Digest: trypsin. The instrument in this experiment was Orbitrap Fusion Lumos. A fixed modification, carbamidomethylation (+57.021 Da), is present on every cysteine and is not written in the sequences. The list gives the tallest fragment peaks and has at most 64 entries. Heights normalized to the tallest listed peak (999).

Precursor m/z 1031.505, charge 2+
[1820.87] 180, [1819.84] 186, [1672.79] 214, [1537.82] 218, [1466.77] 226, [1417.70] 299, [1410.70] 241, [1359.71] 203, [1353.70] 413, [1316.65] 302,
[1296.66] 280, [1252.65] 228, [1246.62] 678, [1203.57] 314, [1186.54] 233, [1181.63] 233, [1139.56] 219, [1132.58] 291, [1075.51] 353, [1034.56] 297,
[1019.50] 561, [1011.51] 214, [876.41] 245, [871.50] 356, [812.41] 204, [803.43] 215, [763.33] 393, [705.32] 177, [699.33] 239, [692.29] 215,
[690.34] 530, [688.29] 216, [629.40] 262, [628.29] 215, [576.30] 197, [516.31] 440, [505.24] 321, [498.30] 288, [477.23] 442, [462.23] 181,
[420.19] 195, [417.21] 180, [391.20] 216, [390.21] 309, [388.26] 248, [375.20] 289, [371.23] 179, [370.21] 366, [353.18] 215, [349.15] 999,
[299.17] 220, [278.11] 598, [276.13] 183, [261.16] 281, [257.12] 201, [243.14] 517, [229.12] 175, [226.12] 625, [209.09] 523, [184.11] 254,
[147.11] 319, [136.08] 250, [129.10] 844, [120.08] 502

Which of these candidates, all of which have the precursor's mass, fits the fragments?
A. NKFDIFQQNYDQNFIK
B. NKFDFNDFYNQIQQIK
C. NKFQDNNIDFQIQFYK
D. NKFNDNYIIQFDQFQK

Option: B; peptide: NKFDFNDFYNQIQQIK.

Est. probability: 0.99
Assignments: 120.08: imm. F, 129.10: y1-H2O, 136.08: imm. Y, 147.11: y1, 226.12: b2-NH3, 243.14: b2, 370.21: int. QIQ, 371.23: y3-NH3, 388.26: y3, 390.21: b3, 498.30: y4-H2O, 505.24: b4, 516.31: y4, 629.40: y5, 871.50: y7, 1034.56: y8, 1181.63: y9, 1296.66: y10, 1410.70: y11, 1672.79: y13
Probably co-isolated: YNALALTLQAQIAGEDM(+15.99)PK [z=2] - 278.11: b2, 349.15: b3, 391.20: y3, 462.23: b4, 692.29: y6, 763.33: y7, 876.41: y8, 1075.51: y10, 1203.57: y11, 1316.65: y12, 1417.70: y13